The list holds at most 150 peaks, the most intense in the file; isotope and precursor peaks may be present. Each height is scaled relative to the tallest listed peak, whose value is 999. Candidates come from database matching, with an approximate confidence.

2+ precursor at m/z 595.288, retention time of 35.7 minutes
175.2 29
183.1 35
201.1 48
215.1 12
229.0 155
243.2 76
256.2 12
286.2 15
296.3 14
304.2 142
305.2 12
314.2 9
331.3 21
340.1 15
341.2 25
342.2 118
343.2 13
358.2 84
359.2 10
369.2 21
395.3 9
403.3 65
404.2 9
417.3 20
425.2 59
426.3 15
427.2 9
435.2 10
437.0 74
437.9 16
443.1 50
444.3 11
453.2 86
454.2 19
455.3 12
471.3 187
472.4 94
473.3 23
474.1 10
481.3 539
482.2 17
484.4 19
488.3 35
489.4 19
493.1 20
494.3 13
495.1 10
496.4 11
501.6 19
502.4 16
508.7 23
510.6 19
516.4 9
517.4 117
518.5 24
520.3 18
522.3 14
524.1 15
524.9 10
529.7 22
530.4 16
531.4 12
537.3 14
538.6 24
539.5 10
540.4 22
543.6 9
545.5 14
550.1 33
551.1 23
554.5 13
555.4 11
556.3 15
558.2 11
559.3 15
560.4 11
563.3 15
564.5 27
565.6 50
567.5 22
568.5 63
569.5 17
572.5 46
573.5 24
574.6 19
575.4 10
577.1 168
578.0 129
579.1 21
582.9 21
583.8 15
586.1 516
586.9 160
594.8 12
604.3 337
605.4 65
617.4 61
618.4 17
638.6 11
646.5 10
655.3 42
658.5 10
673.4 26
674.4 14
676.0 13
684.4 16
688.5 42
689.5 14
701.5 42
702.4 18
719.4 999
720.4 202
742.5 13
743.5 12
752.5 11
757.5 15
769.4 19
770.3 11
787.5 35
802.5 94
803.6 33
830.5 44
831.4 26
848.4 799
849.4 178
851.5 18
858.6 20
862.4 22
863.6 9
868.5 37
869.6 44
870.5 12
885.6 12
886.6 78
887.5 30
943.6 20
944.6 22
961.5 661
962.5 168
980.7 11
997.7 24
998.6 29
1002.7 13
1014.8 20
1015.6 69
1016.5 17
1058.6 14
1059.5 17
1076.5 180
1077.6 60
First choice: IDLEDSNVER, 99%
Chemical formula: C48H80N14O21 | Calculated mass: 1188.5622 Da | Protein match: GTP-binding protein (FQA18_18040, A0A558FYK3) | Residues: 171-180 | Observed mass: 1188.561 Da | Order not shown by the fragments: none
Assigned peaks: y6 = 719.4, y7 = 848.4, y8 = 961.5, y8^2+ = 481.3, parent-H2O^2+ = 586.1, y5 = 604.3, y6 isotope = 720.4, b4 = 471.3, y9 = 1076.5, y7 isotope = 849.4, y8 isotope = 962.5, b2 = 229.0, y2 = 304.2, b3 = 342.2, y4 = 517.4, b4-H2O = 453.2, b8 = 886.6, b9 = 1015.6, y3 = 403.3, y5 isotope = 605.4, y9 isotope = 1077.6, a2 = 201.1, y7-H2O = 830.5, b6-H2O = 655.3, b8-H2O = 868.5, b7 = 787.5, b8 isotope = 887.5, y1 = 175.2, b6 = 673.4, y4 isotope = 518.5, b4-H2O isotope = 454.2, b9 isotope = 1016.5, b6 isotope = 674.4, y3 isotope = 404.2

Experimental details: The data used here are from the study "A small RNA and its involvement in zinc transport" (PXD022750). The sample was prepared from Haloferax volcanii. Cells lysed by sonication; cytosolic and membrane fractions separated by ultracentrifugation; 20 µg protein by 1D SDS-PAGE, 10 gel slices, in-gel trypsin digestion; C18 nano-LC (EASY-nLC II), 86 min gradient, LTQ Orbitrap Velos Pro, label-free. Experimental condition: strain: H66; genotype: wild type; material: cells; extract: cytosolic fraction; medium: Hv-Ca medium with uracil; time: exponential phase (OD650 0.6-0.74). Cleaved with trypsin. Spectra were acquired by CID fragmentation; the instrument was LTQ Orbitrap Velos. Low-resolution MS/MS; allow 0.5 m/z on fragment masses.